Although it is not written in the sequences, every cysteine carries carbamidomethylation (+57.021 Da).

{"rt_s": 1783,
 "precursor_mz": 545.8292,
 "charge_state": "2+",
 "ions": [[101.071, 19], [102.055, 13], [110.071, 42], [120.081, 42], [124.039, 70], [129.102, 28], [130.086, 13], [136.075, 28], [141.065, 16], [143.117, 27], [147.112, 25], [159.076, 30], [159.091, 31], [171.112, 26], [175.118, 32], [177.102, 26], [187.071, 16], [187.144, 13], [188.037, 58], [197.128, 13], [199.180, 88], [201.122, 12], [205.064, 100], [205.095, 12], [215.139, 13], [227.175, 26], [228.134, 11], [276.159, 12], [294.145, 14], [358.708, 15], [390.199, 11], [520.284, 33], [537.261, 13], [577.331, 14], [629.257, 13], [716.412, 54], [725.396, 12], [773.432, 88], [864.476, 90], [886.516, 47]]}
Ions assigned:
| m/z | ion |
|---|---|
| 175.118 | y1 |
| 577.331 | y5 |
| 864.476 | y8 |
| 227.175 | b2 |
| 716.412 | b7 |
| 199.180 | a2 |
Leading candidate: IISSLTTSLR
Match probability: 0.45
Observed mass: 1089.644 Da

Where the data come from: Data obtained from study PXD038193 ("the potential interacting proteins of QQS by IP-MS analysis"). Taxonomy: Arabidopsis thaliana. Conditions of this sample: material: anthers; time: flower stage 12-15; genotype: QQS overexpression (35S:QQS-Flag); extract: anti-FLAG immunoprecipitation. Proteins were cut into peptides with trypsin. Instrument = LTQ; fragmentation = HCD.